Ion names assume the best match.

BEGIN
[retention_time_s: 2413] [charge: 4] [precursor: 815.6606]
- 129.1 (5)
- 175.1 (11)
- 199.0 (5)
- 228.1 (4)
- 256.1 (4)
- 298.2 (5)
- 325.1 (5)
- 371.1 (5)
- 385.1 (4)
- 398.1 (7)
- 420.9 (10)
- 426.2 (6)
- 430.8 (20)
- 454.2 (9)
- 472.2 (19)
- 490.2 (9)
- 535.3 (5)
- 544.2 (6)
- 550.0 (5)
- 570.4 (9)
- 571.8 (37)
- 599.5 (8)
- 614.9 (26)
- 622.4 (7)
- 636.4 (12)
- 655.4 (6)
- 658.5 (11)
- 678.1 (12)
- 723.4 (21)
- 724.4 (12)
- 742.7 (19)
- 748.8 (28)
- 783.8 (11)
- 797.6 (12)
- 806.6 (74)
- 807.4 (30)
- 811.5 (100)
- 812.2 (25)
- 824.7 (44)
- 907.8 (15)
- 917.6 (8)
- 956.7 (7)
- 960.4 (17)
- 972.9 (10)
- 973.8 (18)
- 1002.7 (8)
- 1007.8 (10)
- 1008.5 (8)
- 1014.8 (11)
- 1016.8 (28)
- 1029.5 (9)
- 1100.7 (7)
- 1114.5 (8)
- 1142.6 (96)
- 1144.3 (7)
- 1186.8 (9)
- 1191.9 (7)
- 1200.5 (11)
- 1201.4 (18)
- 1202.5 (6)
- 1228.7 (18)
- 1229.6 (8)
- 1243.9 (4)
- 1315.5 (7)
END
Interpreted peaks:
- y1, 175.1
- b3-NH3, 325.1
- b8++, 420.9
- y7++, 430.8
- y11++, 614.9
- y5, 636.4
- b12++, 655.4
- y12++, 658.5
- b19+++, 678.1
- y6, 723.4
- y6 M+1, 724.4
- y15++, 806.6
- p-H2O++++, 811.5
- b15++, 824.7
- b18++, 972.9
- b19-H2O++, 1007.8
- b19++, 1016.8
- b29+++, 1029.5
- b21++, 1100.7
- y10-NH3, 1114.5
- b22++, 1144.3
- y11, 1228.7
- y11 M+1, 1229.6
Leading candidate: QGRDANPTPTRDLPQPSLSPASLHSQGFER
How sure: 0.90
Other possibilities: n/a
Modified residues: none; Chemical formula: C138H219N45O47; Theoretical neutral mass: 3258.6130 Da; Protein match: Oxysterol-binding protein-related protein 8 (Osbpl8, B9EJ86); Position in protein: 47-76

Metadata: The sample was obtained from Mus musculus. Proteins were subjected to digestion with trypsin. Recorded with HCD fragmentation (instrument: Orbitrap Fusion). MS2 resolution: low (0.5 m/z tolerance).